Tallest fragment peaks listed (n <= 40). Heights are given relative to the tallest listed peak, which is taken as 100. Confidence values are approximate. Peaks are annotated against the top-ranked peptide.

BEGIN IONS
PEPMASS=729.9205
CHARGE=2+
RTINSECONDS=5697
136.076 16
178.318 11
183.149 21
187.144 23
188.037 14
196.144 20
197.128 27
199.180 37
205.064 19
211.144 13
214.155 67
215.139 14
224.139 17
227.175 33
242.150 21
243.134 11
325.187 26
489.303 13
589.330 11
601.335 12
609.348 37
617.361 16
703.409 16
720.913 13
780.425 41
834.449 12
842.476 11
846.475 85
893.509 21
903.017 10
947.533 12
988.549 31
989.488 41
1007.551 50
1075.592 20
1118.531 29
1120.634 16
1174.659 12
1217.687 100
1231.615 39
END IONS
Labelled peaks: 1217.687 = y10 | 214.155 = a2 | 1007.551 = y8 | 780.425 = y6 | 609.348 = y10++ | 325.187 = internal PIN | 183.149 = internal LP-CO | 242.150 = b2 | 893.509 = y7 | 224.139 = b2-H2O | 617.361 = y5 | 136.076 = imm Y | 1120.634 = y9 | 211.144 = internal LP | 720.913 = precursor-H2O++ | 489.303 = y4 | 601.335 = internal PINLY | 842.476 = b7
Suggested sequence: QLPINLYQIQTK
Probability correct: 0.50
Close rivals: QLPLNLYQIQTK - 0.50
Measured neutral mass: 1457.826 Da
Probable co-eluting peptide: GM[+15.9949]YLLEEDTKEAAHHVQLMGSGTILR [z=4] - 205.064 = b2 | 703.409 = y7 | 834.449 = y8 | 947.533 = y9 | 1075.592 = y10 | 1174.659 = y11

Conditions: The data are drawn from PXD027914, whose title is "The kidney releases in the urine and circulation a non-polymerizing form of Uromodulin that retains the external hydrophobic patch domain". Cleavage enzyme: trypsin. Precursors were fragmented using HCD.